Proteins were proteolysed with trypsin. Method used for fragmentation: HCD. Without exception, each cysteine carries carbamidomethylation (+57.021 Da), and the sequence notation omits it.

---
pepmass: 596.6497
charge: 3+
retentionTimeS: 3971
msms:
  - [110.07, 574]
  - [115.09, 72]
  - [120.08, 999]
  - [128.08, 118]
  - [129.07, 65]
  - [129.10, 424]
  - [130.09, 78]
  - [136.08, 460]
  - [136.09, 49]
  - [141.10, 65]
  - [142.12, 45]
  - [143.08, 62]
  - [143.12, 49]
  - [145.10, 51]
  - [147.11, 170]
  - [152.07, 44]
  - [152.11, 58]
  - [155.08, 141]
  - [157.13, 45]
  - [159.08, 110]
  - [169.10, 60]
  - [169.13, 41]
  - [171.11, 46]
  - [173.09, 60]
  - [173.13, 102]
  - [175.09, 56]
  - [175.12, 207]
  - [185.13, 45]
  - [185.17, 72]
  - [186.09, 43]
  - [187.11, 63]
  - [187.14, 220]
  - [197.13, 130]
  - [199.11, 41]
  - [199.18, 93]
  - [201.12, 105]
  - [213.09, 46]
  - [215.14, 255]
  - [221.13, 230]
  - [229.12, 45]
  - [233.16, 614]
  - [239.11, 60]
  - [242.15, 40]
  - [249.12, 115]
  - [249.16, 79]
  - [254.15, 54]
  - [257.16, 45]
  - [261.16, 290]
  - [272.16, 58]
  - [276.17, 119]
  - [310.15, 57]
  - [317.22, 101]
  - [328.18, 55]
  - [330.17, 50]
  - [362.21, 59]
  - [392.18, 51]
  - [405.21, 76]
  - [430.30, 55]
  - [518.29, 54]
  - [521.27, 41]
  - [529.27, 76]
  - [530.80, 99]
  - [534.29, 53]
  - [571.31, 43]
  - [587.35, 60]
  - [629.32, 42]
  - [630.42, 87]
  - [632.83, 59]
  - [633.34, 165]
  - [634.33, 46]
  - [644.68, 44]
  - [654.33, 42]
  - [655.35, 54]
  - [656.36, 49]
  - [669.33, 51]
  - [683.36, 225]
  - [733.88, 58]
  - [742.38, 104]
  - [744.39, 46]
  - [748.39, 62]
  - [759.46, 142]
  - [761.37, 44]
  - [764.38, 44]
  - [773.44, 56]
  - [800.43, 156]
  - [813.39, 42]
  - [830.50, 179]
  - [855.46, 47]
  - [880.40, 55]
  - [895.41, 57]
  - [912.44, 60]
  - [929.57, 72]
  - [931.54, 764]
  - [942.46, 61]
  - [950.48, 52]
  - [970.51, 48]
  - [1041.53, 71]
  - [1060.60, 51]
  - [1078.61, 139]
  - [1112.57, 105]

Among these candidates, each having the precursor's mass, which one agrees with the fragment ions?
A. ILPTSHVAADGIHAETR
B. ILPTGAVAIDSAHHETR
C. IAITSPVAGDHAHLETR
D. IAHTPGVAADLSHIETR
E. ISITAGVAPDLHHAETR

D fits best. Totals of matched b and y ions: 3 for A, 3 for B, 7 for C, 15 for D and 4 for E.

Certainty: 99%
Peak annotations:
y1 175.12
y2 276.17
y3 405.21
y4 518.29
y5 655.35
y5++ 328.18
y6 742.38
y7 855.46
y8 970.51
y9 1041.53
y9++ 521.27
y10 1112.57
y13++ 683.36
y14++ 733.88
b2 185.13
b9-H2O 800.43
a2 157.13
imm(H) 110.07